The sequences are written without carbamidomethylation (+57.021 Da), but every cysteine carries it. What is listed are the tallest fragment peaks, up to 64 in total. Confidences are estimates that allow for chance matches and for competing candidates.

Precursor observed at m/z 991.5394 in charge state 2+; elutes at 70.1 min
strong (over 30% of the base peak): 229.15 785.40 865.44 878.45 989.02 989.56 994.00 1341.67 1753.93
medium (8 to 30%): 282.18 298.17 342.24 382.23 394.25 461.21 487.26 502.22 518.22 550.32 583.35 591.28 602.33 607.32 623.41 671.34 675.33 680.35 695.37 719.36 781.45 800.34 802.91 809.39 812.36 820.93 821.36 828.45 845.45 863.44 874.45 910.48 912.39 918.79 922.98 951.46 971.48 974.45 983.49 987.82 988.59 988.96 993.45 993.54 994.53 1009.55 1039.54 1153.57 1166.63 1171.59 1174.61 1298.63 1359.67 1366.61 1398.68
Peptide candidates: {"SFWINHVSSLSTPLAIPL": "85%", "something unlisted": "15%"}
Elemental formula: C94H144N22O25; Calculated monoisotopic mass: 1981.0673 Da; Precursor error: -1.5 ppm; Intensity explained: 30%; Backbone bonds with an ion: 7 of 17; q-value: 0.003; Precursor neutral mass: 1981.064 Da; Residues whose order the peaks leave open: S1-W3, I4-S8, S9-L10, S11-T12, P13-L14, P17-L18
Assigned peaks:
1753.93: b16+
785.40: b14++
229.15: y2+
1341.67: b12-H2O+
820.93: b15++
623.41: y6+
1359.67: b12+
282.18: int(PLA)
781.45: y15++
671.34: b12-H2O++
971.48: b8+
1171.59: b10+
342.24: y3+

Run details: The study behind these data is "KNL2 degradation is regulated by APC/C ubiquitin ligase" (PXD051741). Biological source: Arabidopsis thaliana. The sample: extract: IgG bead affinity purification, in-gel tryptic digest. For digestion, trypsin was used. Acquisition was done on maXis.